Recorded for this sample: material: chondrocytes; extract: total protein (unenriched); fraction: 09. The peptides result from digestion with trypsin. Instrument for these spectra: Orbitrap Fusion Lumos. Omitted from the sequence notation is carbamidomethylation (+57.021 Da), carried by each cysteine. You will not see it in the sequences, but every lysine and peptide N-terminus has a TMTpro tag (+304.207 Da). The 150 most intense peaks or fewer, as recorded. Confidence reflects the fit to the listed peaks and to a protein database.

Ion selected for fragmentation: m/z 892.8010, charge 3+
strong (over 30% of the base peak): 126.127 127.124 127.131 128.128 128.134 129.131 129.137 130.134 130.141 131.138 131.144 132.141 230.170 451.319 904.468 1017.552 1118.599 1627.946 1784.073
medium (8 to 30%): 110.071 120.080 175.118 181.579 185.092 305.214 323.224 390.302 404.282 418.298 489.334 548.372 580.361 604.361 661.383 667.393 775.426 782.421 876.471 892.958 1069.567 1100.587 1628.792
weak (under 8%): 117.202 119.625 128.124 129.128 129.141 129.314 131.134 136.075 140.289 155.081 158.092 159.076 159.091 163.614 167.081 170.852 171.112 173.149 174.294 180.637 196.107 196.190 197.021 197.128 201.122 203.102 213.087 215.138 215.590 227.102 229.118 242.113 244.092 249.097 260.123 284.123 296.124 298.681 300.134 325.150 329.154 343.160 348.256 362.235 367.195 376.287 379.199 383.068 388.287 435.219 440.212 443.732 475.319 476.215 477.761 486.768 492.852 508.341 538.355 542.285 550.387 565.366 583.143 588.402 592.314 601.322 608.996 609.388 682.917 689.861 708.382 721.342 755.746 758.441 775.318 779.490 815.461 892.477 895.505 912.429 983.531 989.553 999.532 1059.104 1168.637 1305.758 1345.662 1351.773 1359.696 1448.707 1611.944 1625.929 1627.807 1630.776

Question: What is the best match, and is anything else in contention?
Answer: {"IADGNEITTGTMVSSIDSEK": "99%"}

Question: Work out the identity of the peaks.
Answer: tag reporter 126.127; tag reporter 127.124; tag reporter 127.131; tag reporter 128.124; tag reporter 128.128; tag reporter 128.134; tag reporter 129.128; tag reporter 129.131; tag reporter 129.137; tag reporter 129.141; tag reporter 130.134; tag reporter 130.141; tag reporter 131.134; tag reporter 131.138; tag reporter 131.144; tag reporter 132.141; internal TG 159.076; internal TT-H2O 185.092; internal IT-H2O 197.128; internal SI 201.122; internal TT 203.102; internal IT 215.138; internal ID 229.118; internal TTG-H2O 242.113; internal NE 244.092; internal TTG 260.123; cleaved tag 305.214; a1 390.302; b1 418.298; y1 451.319; b2 489.334; y2 580.361; b3 604.361; b4 661.383; y3 667.393; b5 775.426; y4 782.421; a6 876.471; y5 895.505; b6 904.468; a7 989.553; b7 1017.552; y7 1069.567; b8-H2O 1100.587; b8 1118.599; y8 1168.637; b11-H2O 1359.696

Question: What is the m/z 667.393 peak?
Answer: m/z 667.393 corresponds to y3, i.e. the last 3 residues (SEK), charge 1+.

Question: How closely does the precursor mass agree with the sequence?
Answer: From the calculated m/z, 892.8013, an error of -0.3 ppm follows.